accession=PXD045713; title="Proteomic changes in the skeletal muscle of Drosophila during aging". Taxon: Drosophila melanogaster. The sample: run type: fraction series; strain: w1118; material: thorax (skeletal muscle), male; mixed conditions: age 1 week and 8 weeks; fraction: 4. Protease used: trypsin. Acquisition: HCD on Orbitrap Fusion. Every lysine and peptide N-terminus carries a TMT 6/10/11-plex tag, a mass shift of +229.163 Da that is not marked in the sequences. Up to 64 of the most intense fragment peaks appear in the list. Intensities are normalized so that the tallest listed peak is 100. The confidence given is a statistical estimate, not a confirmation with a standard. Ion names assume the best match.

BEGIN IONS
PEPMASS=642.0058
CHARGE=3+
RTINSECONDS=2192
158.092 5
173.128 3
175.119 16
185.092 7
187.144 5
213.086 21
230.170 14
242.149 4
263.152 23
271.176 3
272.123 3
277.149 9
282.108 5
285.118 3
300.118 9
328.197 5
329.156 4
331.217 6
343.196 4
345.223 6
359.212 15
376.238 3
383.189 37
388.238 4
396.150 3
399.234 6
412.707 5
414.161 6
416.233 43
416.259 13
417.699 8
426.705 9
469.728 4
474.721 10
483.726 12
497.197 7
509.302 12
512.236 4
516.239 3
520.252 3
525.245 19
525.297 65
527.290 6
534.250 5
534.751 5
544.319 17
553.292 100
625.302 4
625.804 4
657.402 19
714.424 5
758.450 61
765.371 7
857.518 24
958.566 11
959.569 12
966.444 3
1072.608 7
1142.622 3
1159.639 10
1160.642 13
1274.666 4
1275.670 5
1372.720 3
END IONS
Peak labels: 175.12 is y1, 345.22 is y3, 416.26 is y4, 544.32 is y5, 657.40 is y6, 758.45 is y7, 857.52 is y8, 958.57 is y9, 1072.61 is y10, 1159.64 is y11, 1274.67 is y12, 359.21 is b1, 416.23 is b2, 553.29 is b3, 277.15 is b3^2+, 765.37 is b5, 383.19 is b5^2+, 426.71 is b6^2+, 966.44 is b7, 483.73 is b7^2+, 534.25 is b8^2+, 158.09 is y1-NH3, 271.18 is y2-NH3, 328.20 is y3-NH3, 399.23 is y4-NH3, 527.29 is y5-NH3, 1142.62 is y11-NH3, 417.70 is b6-H2O^2+, 474.72 is b7-H2O^2+, 525.25 is b8-H2O^2+, 625.30 is b10-H2O^2+, 331.22 is a1, 388.24 is a2, 525.30 is a3, 185.09 is int(PD-CO), 213.09 is int(PD), 242.15 is int(LQ), 282.11 is int(PDS-H2O), 300.12 is int(PDS), 343.20 is int(TLQ), 414.16 is int(PDSN), 230.17 is tag ion, 534.75 is b8^2+ 13C, 625.80 is b10-H2O^2+ 13C, 959.57 is y9 13C, 1160.64 is y11 13C, 1275.67 is y12 13C
Leading candidate: EGHPDSNTVTLQAGLR - secure
Modified residues: only the fixed ones
Elemental formula: C78[13C]4H135N24[15N]O28
Error: -3.0 ppm
Bond coverage: 14 of 15
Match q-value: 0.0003
Source protein: Voltage-dependent calcium channel type D subunit alpha-1 (Ca-alpha1D, Q24270)
Organism: Drosophila melanogaster
Observed mass: 1922.996 Da